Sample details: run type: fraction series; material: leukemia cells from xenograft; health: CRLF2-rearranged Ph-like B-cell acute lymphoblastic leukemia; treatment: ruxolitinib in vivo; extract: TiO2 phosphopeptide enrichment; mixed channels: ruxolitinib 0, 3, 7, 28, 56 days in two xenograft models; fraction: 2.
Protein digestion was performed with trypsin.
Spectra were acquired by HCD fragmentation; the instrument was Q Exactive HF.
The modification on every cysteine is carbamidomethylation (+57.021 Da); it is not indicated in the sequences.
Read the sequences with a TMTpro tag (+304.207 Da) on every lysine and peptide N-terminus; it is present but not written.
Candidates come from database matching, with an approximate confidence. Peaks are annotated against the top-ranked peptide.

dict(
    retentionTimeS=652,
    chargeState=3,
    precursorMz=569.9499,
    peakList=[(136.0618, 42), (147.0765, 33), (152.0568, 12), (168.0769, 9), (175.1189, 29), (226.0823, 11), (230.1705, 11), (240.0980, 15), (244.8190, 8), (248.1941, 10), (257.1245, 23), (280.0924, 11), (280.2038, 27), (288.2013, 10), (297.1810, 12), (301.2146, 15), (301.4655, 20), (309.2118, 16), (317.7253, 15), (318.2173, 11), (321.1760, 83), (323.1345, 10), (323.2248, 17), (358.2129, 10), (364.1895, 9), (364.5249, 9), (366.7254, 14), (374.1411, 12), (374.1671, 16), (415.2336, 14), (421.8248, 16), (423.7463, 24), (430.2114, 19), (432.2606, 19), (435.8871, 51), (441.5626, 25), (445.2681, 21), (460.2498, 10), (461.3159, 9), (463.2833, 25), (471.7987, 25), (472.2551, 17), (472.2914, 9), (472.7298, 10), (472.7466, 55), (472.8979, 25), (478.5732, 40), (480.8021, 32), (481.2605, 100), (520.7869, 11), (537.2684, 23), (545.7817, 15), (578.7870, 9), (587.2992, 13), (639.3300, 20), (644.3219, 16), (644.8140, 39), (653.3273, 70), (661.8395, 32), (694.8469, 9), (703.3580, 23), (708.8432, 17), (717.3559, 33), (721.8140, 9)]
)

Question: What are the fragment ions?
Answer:
147.0765: y2
461.3159: b1
309.2118: b2++
366.7254: b3++
423.7463: b4++
481.2605: b5++
545.7817: b6++
653.3273: b8++
717.3559: b9++
257.1245: y3-H2O
358.2129: b3-NH3++
415.2336: b4-NH3++
472.2551: b5-H2O++
472.7466: b5-NH3++
537.2684: b6-NH3++
587.2992: b7-H2O++
644.3219: b8-H2O++
644.8140: b8-NH3++
708.8432: b9-NH3++

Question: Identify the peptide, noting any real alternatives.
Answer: RRDNDETNQQGA
Probability: 99%

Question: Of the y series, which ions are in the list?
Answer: y2.

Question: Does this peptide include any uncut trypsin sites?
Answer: 2 missed, following R1 and R2.

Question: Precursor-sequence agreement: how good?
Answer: The calculated value is m/z 569.9492, and the resulting error is +1.3 ppm.

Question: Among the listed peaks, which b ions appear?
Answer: b1, b2, b3, b4, b5, b6, b8 and b9.